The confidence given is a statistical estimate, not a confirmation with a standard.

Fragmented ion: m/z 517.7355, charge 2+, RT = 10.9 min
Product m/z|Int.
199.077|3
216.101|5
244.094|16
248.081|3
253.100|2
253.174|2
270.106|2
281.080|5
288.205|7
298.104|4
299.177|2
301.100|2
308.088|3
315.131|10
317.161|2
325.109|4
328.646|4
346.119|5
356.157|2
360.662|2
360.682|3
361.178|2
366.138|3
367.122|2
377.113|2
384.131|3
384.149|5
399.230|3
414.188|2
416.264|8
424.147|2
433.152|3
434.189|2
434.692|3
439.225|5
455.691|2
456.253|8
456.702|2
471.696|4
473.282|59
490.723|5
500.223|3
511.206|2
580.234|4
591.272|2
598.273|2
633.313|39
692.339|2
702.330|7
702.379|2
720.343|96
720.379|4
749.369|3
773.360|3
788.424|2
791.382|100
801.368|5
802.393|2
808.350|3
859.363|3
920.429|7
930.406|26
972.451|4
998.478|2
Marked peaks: no assignments
Candidate peptides: no reliable match

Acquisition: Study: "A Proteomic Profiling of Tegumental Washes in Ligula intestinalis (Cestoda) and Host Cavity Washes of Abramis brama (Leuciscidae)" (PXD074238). The study characterises the host–parasite interface between Ligula intestinalis plerocercoids and their fish host, the common bream. Proteomes of tegumental washes from the parasite surface and of body cavity washes from infected and uninfected bream were compared, with each sample run in duplicate. The sample: extract: PBS wash with protease inhibitors. The digestion used trypsin. Data were collected on timsTOF Pro.